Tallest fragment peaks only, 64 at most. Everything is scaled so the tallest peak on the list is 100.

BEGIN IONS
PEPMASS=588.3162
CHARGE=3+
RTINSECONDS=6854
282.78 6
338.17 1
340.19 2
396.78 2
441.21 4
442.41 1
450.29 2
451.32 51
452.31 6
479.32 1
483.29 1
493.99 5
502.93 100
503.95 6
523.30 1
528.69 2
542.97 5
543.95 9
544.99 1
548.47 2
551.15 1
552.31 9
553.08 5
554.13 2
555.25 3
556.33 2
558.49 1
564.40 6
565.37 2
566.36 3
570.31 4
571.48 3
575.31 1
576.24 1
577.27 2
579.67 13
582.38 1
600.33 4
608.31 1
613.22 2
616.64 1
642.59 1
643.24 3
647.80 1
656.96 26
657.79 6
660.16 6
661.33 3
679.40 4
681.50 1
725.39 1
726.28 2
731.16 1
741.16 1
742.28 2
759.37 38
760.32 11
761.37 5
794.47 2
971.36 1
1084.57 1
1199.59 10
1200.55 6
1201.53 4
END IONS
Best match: VEGDMQVPDLDIK(tmtpro)
Confidence: secure, 99%
PTMs: a TMTpro tag on K13
Chemical formula: C70[13C]7H128N16[15N]2O26S
Calculated mass: 1761.9143 Da
Precursor mass error: +7.0 ppm
Share of listed intensity explained: 72%
Backbone bonds with an ion: 5 of 12
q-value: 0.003
From protein: Neuroblast differentiation-associated protein AHNAK (AHNAK, Q09666)
Species: Homo sapiens
Neutral mass: 1761.927 Da
Order not fixed by the main ion series: V1-Q6, P8-L10
Fragment assignments:
ion	m/z
y6 2+	502.93
y1	451.32
b7	759.37
b12 2+	656.96
b7 iso1	760.32
b11	1199.59
y7 2+	552.31
y1 iso1	452.31
y2	564.40
b11 iso1	1200.55
b6	660.16
y2 2+	282.78
b10 2+	542.97
y6-H2O 2+	493.99
y3	679.40
b11 2+	600.33
b6-NH3	643.24
y2 iso1	565.37

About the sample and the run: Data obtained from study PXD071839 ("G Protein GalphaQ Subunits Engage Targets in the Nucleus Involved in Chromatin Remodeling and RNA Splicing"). Species sampled: Homo sapiens. The sample: strain: HEK293A; material: cells; extract: streptavidin pulldown of biotinylated proteins; multiplexed conditions: Galphaq(Q209L)-TurboID, Galphaq(wild type)-TurboID, TurboID-CaaX control. Peptides were generated by digestion with trypsin. Tandem mass spectra were obtained on Orbitrap Fusion by means of CID fragmentation. Fragment m/z values are accurate only to about 0.5.